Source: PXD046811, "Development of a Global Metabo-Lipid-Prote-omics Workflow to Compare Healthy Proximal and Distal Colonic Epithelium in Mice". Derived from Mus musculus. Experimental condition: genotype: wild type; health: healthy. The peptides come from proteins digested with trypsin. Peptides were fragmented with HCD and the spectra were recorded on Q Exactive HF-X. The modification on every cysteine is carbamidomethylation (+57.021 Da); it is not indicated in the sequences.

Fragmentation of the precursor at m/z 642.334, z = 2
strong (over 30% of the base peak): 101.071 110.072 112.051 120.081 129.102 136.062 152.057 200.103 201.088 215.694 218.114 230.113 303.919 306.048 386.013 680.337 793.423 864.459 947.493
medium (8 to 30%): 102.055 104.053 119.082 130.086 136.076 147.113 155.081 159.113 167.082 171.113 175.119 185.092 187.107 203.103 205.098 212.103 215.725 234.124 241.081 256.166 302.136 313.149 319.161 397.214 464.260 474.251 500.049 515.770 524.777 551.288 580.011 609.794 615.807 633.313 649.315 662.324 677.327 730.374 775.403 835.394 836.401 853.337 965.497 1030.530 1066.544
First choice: AALAHSEIATTQA
Estimated confidence: 99%
Elemental formula: C54H90N16O20 | Theoretical neutral mass: 1282.6517 Da | Matched intensity: 43% | Bonds covered: 8 of 12 | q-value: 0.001 | Species: Mus musculus | Specificity: one end was not made by the enzyme
Peak labels:
| m/z | ion |
|---|---|
| 218.114 | y_2 |
| 319.161 | y_3 |
| 256.166 | b_3 |
| 464.260 | b_5 |
| 551.288 | b_6 |
| 680.337 | b_7 |
| 793.423 | b_8 |
| 397.214 | b_8²⁺ |
| 864.459 | b_9 |
| 965.497 | b_10 |
| 1066.544 | b_11 |
| 200.103 | y_2-H2O |
| 201.088 | y_2-NH3 |
| 302.136 | y_3-NH3 |
| 662.324 | b_7-H2O |
| 775.403 | b_8-H2O |
| 947.493 | b_10-H2O |
| 474.251 | b_10-H2O²⁺ |
| 524.777 | b_11-H2O²⁺ |
| 101.071 | imm. Q |
| 102.055 | imm. E |
| 110.072 | imm. H |